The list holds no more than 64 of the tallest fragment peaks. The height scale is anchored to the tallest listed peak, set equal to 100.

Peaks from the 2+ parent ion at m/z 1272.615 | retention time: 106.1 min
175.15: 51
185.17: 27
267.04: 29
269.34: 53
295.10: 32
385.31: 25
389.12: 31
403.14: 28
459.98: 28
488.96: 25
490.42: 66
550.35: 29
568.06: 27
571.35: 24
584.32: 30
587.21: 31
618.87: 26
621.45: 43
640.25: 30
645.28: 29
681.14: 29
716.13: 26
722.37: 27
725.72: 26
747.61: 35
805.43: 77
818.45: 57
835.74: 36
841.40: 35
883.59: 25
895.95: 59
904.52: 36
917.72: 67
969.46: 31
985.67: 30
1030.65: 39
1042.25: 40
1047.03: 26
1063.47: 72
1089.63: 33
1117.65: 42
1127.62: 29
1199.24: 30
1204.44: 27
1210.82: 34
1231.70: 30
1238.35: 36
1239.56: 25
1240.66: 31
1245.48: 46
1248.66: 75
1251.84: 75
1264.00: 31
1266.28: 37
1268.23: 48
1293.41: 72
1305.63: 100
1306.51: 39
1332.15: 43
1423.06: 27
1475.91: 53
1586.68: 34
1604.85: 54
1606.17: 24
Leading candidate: DFFGTATTVEGIGMAEVAQETTLR (99%)
Molecular formula: C110H174N28O39S
Matched intensity: 31%
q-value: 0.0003
Order not fixed by the main ion series: D1-T8, G11-I12, A15-E16, Q19-E20, T21-L23
Peaks accounted for: 175.15 is y1; 490.42 is y4; 550.35 is b5-18; 722.37 is b7-18; 747.61 is y6; 818.45 is y7; 841.40 is b8; 917.72 is y8; 1117.65 is y10; 1231.70 is y11-17; 1248.66 is y11; 1264.00 is p-18^2+; 1305.63 is y12; 1306.51 is y12 isotope; 1475.91 is y14; 1604.85 is y15

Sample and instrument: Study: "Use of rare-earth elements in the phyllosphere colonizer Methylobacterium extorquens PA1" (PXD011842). Organism: Methylorubrum extorquens PA1. Sample conditions: strain: PA1; material: bacterial cells. The digesting enzyme was trypsin. Acquisition details: instrument Orbitrap Fusion, fragmentation HCD. Fragments were measured at unit resolution, so match them within 0.5 m/z.